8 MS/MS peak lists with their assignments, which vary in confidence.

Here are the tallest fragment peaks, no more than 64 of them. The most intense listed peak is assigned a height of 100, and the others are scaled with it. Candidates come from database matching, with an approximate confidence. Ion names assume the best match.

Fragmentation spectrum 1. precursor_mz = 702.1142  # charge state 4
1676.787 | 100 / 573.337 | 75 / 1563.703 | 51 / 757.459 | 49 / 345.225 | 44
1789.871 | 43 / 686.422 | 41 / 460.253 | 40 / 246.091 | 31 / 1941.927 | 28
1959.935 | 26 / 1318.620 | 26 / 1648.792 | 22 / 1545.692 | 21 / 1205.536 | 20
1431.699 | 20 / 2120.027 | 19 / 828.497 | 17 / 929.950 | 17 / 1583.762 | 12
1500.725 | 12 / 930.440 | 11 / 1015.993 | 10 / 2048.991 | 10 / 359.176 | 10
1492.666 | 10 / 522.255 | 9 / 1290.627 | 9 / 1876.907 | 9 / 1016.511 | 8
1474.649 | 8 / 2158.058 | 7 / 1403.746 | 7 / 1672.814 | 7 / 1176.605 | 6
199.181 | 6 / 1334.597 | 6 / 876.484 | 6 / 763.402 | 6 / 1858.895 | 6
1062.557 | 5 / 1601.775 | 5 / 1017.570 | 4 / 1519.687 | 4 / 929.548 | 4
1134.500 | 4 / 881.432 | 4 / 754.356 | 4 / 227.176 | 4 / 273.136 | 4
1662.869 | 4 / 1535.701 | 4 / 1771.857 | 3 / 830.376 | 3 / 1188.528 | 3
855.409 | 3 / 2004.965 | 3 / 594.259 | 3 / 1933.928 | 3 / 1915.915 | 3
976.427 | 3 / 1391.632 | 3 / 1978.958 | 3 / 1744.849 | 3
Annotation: y(3) = 345.225, y(4) = 460.253, y(5) = 573.337, y(6) = 686.422, y(7) = 757.459, y(8) = 828.497, y(9) = 929.548, b(2) = 246.091, b(3) = 359.176, b(11) = 1334.597, b(12) = 1391.632, b(13) = 1492.666, b(14) = 1563.703, b(15) = 1676.787, b(16) = 1789.871, b(17) = 1876.907, b(19) = 2048.991, b(20) = 2120.027, b(13)-H2O = 1474.649, b(14)-H2O = 1545.692, b(16)-H2O = 1771.857, b(17)-H2O = 1858.895, b(17)-H2O²⁺ = 929.950, b(17)-NH3²⁺ = 930.440, b(18)-H2O = 1959.935, b(19)-H2O²⁺ = 1015.993, a(14) = 1535.701, a(15) = 1648.792, int(II-CO) = 199.181, int(II) = 227.176
Plausible peptides:
1. MNIPVFHDDQHGTAIISTAAILN[Deamidated]GLR: 99%
Modified residues: deamidation on N23
Residues whose order the peaks leave open: M1-N2, P4-H11, G24-R26

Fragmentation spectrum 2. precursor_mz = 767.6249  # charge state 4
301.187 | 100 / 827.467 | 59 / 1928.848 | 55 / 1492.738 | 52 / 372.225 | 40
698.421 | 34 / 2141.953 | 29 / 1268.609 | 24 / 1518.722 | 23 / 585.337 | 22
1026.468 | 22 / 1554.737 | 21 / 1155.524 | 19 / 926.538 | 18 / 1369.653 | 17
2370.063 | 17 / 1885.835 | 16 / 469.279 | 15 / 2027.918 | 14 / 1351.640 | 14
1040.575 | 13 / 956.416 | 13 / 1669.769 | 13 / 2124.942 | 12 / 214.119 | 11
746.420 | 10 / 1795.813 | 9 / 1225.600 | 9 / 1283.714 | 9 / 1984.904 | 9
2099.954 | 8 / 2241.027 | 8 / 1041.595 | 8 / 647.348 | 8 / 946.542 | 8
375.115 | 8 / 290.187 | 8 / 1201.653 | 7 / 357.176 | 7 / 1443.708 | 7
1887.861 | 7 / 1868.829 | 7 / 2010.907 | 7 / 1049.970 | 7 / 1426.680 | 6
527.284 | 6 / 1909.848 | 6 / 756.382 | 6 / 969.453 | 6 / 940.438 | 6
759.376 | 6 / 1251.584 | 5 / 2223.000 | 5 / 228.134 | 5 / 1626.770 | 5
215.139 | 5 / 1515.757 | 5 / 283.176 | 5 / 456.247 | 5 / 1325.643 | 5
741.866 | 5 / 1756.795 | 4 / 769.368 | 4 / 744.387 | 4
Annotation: y(3) = 301.187, y(4) = 372.225, y(6) = 585.337, y(7) = 698.421, y(8) = 827.467, y(9) = 926.538, y(10) = 1040.575, b(14) = 1669.769, b(15) = 1756.795, b(17) = 1928.848, b(18) = 2027.918, b(19) = 2141.953, b(20) = 2241.027, b(21) = 2370.063, y(3)-H2O = 283.176, y(13)-H2O²⁺ = 647.348, b(10)-H2O = 1251.584, b(16)-H2O = 1795.813, b(17)-NH3²⁺ = 956.416, b(19)-NH3 = 2124.942, b(20)-H2O = 2223.000, int(VN) = 214.119, int(LT) = 215.139, int(IN) = 228.134, int(EIN) = 357.176, int(NVEI) = 456.247
Plausible peptides:
1. [Formyl]-KNHKEEM[Oxidation]SQLTGQNSGDVNVEINVAPGK: 30%
2. anything else: 70%

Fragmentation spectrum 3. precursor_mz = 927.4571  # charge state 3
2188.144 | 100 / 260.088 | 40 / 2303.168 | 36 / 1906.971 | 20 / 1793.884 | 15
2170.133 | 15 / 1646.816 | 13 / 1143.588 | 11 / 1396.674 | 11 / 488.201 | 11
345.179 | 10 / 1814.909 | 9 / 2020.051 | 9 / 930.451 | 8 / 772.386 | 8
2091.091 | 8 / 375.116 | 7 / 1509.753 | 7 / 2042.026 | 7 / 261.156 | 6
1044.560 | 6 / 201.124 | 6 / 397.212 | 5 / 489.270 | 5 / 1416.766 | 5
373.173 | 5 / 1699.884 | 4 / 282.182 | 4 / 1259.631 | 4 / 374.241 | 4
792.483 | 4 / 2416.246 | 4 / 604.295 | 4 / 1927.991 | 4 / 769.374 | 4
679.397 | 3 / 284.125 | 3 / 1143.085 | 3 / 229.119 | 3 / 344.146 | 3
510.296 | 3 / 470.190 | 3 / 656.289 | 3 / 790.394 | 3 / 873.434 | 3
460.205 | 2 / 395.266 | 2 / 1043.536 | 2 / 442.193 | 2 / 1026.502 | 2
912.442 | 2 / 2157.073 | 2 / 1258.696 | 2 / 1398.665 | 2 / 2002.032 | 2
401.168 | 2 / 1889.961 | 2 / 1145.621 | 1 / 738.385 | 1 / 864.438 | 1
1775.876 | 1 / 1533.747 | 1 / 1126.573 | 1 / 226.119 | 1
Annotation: y(2) = 261.156, y(3) = 374.241, y(4) = 489.270, y(5) = 604.295, y(7) = 790.394, b(3) = 260.088, b(4) = 373.173, b(5) = 488.201, b(7) = 656.289, b(8) = 769.374, y(7)-H2O = 772.386, b(5)-H2O = 470.190, a(4) = 345.179, a(5) = 460.205, int(PAI) = 282.182, int(DPA) = 284.125, int(DID) = 344.146, int(PAII) = 395.266, int(GDID) = 401.168, int(PAIIFH) = 679.397
Plausible peptides:
1. SGDIDPAIIFHLHDTLGM[Carbamidomethyl]SVDDINK: 30%
2. anything else: 70%

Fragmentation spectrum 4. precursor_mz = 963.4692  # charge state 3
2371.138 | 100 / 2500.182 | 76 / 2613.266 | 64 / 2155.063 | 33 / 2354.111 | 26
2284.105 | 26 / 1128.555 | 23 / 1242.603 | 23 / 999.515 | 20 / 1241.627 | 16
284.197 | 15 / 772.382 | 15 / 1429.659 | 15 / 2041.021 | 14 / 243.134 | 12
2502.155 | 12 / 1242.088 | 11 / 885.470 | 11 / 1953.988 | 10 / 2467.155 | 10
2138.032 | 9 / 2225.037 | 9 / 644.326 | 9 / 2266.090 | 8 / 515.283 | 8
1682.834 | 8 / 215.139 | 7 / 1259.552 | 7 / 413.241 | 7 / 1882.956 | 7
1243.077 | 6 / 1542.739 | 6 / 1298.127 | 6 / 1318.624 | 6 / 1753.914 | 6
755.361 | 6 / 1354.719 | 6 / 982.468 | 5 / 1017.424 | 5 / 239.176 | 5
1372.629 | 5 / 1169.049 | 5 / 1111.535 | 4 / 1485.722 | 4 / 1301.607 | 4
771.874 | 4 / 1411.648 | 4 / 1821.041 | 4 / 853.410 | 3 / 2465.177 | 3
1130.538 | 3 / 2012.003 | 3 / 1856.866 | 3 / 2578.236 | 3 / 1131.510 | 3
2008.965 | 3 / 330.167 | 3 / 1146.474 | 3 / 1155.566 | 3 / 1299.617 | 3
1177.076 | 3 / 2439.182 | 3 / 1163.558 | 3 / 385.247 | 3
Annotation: y(19)²⁺ = 1130.538, b(3) = 284.197, b(4) = 413.241, b(12) = 1301.607, b(13) = 1429.659, b(14) = 1542.739, b(14)²⁺ = 771.874, b(18) = 2012.003, b(21)²⁺ = 1163.558, y(17)-H2O = 2041.021, y(20)-H2O = 2371.138, b(13)-H2O = 1411.648, a(4) = 385.247, int(IES) = 330.167
Plausible peptides:
1. AVIESENSAERDQLLENLQEGM[Carbamidomethyl]EVK: 25%
2. AVIESENSAERDQLLENLQE[Carbamidomethyl]GMEVK: 5%
3. AVIESENSAERDQLLENLQEGME[Carbamidomethyl]VK: 5%
4. anything else: 65%
Same sequence; the site is what is uncertain.

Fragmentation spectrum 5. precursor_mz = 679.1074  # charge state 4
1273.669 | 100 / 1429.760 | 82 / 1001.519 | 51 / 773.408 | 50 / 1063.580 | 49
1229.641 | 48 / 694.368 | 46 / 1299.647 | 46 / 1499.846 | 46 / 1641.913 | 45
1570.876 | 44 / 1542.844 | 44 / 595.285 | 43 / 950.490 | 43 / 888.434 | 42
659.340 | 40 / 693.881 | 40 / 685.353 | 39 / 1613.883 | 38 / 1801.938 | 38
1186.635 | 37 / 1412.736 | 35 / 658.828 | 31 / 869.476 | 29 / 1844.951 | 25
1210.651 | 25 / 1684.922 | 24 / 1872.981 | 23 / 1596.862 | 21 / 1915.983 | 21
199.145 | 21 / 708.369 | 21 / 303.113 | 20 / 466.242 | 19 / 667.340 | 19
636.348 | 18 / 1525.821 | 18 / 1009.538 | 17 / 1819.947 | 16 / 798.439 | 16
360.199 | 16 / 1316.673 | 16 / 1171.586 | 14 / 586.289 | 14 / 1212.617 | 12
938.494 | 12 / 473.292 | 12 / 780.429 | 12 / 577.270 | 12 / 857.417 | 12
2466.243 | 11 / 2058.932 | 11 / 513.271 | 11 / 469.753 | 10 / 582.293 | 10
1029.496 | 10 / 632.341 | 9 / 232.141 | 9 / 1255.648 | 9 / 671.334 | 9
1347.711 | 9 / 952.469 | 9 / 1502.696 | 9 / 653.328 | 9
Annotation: y(2) = 232.141, y(3) = 360.199, y(5) = 636.348, y(6) = 773.408, y(7) = 888.434, y(8) = 1001.519, y(10) = 1229.641, y(11) = 1316.673, y(12) = 1429.760, y(13) = 1542.844, y(14) = 1613.883, y(15) = 1684.922, y(16) = 1844.951, y(17) = 1915.983, b(2) = 199.145, b(8) = 685.353, b(9) = 798.439, b(10) = 869.476, b(13) = 1171.586, y(10)-NH3 = 1212.617, y(11)-NH3 = 1299.647, y(12)-NH3 = 1412.736, y(13)-NH3 = 1525.821, y(14)-NH3 = 1596.862, b(8)-H2O = 667.340, b(9)-H2O = 780.429, int(AC[Carbamidomethyl]A) = 303.113
Plausible peptides:
1. VVTEGAGALAC[Carbamidomethyl]AALLSGK[Carbamyl]LDHYIQGR: 90%
Modified residues: carbamidomethylation on C11 and carbamylation on K18
Residues whose order the peaks leave open: T3-A8, G17-K18, Y22-I23, G25-R26

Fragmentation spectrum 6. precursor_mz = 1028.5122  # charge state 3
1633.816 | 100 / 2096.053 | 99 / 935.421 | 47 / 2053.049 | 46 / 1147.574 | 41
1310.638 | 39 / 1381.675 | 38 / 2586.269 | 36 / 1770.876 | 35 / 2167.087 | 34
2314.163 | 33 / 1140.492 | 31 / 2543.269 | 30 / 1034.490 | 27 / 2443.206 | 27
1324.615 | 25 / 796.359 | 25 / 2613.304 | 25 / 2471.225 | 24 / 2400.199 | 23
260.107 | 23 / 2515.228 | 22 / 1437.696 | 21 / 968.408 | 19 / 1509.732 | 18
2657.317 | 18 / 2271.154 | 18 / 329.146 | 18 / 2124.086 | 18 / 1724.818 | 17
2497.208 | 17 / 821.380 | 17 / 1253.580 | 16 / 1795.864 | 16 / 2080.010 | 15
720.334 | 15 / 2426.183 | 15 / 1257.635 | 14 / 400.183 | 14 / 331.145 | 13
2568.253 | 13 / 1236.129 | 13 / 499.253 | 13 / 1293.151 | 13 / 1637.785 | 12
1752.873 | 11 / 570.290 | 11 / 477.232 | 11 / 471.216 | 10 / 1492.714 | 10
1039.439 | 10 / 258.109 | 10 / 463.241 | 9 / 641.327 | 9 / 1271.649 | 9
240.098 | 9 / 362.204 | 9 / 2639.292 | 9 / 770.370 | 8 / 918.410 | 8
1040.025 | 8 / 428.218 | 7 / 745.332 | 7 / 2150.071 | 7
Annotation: y(7) = 796.359, y(9) = 968.408, y(10) = 1039.439, y(11) = 1140.492, y(12) = 1253.580, y(13) = 1324.615, y(14) = 1437.696, y(16) = 1633.816, y(17) = 1770.876, y(20) = 2096.053, y(21) = 2167.087, y(22) = 2314.163, y(23) = 2443.206, y(24)²⁺ = 1257.635, y(25)²⁺ = 1293.151, y(29)²⁺ = 1492.714, b(4) = 428.218, b(5) = 499.253, b(6) = 570.290, b(7) = 641.327, b(8) = 770.370, y(17)-H2O = 1752.873, y(20)-NH3²⁺ = 1040.025, y(21)-NH3 = 2150.071, y(23)-NH3 = 2426.183, y(24)-NH3 = 2497.208, y(25)-NH3 = 2568.253, y(26)-NH3 = 2639.292, b(23)-NH3 = 2271.154, b(28)-H2O²⁺ = 1381.675, int(EQ-H2O) = 240.098, int(EQ) = 258.109, int(AEQ) = 329.146, int(AEQA) = 400.183, int(PGK[Carbamyl]H) = 463.241
Plausible peptides:
1. VAEQAAAEFAPGK[Carbamyl]HPVIAITAGDNAGSYER: 85%
2. anything else: 15%
Modified residues: carbamylation on K13
Protein: N-acetylmuramic acid 6-phosphate etherase (HWQ14_13295, A0A7H8UGI7)
Taxon: Enterobacter cloacae
Residues whose order the peaks leave open: A2-Q4, P11-K13, P15-V16, G22-D23, N24-R30

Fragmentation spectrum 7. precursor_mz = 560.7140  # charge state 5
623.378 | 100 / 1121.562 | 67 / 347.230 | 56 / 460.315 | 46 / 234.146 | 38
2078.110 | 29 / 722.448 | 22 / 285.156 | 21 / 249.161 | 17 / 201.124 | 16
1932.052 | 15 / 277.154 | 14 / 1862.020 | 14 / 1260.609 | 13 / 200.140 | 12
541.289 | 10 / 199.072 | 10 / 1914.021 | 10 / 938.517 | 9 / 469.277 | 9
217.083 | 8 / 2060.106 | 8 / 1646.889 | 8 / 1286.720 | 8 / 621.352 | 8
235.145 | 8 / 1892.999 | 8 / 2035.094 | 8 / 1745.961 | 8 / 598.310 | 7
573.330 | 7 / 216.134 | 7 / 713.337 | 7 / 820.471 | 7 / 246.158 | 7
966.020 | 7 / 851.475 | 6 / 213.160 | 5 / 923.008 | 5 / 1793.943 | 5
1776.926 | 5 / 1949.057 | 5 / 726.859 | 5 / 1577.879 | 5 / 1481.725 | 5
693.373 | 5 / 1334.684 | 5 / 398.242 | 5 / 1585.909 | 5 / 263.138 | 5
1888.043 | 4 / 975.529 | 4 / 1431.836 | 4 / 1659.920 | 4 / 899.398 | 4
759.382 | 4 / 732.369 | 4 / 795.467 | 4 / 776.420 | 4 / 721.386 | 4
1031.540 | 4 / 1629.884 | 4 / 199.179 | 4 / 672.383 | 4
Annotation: y(2) = 234.146, y(3) = 347.230, y(4) = 460.315, y(5) = 623.378, y(6) = 722.448, y(7) = 851.475, y(8) = 938.517, y(11)²⁺ = 693.373, b(3) = 285.156, b(4) = 398.242, b(5) = 469.277, b(15) = 1585.909, b(17) = 1862.020, b(17)³⁺ = 621.352, b(18) = 1949.057, b(19) = 2078.110, y(2)-H2O = 216.134, b(9)-H2O = 820.471, b(17)-NH3²⁺ = 923.008, b(18)-NH3 = 1932.052, b(18)-H2O²⁺ = 966.020, b(19)-H2O = 2060.106, int(ES-H2O) = 199.072, int(AK) = 200.140, int(SI) = 201.124, int(VL) = 213.160, int(ES) = 217.083, int(VY-CO) = 235.145, int(YI-CO) = 249.161, int(VY) = 263.138, int(YI) = 277.154
Plausible peptides:
1. GQVLAKPGSIKPHTK[Carbamyl]FESEVYILSK: 55%
2. GQVLAKPGSIK[Carbamyl]PHTKFESEVYILSK: 25%
3. GQVLAK[Carbamyl]PGSIKPHTKFESEVYILSK: 5%
4. anything else: 15%
Same sequence; the site is what is uncertain.

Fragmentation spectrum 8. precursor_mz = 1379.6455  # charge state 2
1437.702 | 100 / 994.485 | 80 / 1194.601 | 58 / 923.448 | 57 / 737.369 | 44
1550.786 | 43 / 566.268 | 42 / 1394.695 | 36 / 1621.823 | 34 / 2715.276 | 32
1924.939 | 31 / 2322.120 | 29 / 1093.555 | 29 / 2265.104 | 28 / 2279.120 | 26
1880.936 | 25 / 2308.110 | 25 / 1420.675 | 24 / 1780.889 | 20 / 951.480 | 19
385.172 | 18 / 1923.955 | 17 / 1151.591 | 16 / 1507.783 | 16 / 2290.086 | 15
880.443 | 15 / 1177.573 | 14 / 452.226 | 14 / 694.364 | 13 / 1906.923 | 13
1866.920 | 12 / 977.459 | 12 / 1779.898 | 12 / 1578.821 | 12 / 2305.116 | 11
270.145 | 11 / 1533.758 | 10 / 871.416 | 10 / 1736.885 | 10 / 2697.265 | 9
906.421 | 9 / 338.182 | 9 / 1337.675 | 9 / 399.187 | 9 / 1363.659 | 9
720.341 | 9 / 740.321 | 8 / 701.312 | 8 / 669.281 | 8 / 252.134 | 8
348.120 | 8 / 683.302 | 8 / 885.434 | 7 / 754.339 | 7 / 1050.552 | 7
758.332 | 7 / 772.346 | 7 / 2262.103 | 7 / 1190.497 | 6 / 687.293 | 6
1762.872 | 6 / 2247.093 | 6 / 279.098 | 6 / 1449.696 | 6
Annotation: y(2) = 338.182, y(3) = 452.226, y(4) = 566.268, y(5) = 694.364, y(6) = 880.443, y(7) = 951.480, y(8) = 1050.552, y(9) = 1151.591, y(10) = 1337.675, y(11) = 1394.695, y(12) = 1507.783, y(13) = 1578.821, y(15) = 1736.885, y(17) = 1880.936, y(21) = 2322.120, b(2) = 279.098, y(21)-NH3 = 2305.116, b(3)-H2O = 348.120, int(PAT-H2O) = 252.134, int(PAT) = 270.145
Plausible peptides:
1. YDSAPATD[Carbamidomethyl]GSGTALGWTVAWKNNYR: 65%
2. anything else: 35%

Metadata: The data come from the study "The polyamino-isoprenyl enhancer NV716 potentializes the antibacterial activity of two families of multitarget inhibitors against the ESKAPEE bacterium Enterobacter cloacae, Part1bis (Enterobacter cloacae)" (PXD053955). Sample origin: Enterobacter cloacae. Protease: trypsin. These spectra were measured on Q Exactive Plus. The peak lists were processed by MaxQuant, which moves fragments of known charge to their 1+ m/z.